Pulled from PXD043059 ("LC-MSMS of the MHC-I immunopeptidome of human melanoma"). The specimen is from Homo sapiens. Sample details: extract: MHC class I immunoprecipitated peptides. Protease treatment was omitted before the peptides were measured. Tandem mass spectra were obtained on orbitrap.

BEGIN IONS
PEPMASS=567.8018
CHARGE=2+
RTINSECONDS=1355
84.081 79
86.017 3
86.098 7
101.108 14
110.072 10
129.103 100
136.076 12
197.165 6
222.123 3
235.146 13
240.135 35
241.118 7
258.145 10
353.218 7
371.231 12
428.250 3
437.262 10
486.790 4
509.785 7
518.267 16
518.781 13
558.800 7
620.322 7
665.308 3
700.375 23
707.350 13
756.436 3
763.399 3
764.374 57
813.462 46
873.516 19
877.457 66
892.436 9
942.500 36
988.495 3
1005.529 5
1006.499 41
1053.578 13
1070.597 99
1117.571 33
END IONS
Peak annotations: 84.08 -> imm. K-NH3; 877.46 -> y8; 764.37 -> y7; 813.46 -> y8-CH4SO; 1006.50 -> y9; 942.50 -> y9-CH4SO; 240.14 -> b2-H2O; 700.38 -> y7-CH4SO; 101.11 -> a1; 707.35 -> y6; 371.23 -> b3; 258.15 -> b2; 558.80 -> p-H2O²⁺; 620.32 -> y5; 353.22 -> b3-H2O; 241.12 -> b2-NH3; 86.10 -> imm. L/I; 428.25 -> b4; 988.50 -> y9-H2O
Putative peptide: KEIGSAM[+15.9949]QRV
Reliability: 0.99
Modifications: oxidation on M7
Chemical formula: C46H83N15O16S
Share of listed intensity explained: 55%
Cleavages seen: 5 of 9
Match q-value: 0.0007
Protein match: Serine/threonine-protein kinase ICK (CILK1, Q9UPZ9)
Position in protein: 562-571
Protein's organism: Homo sapiens
Measured neutral mass: 1133.589 Da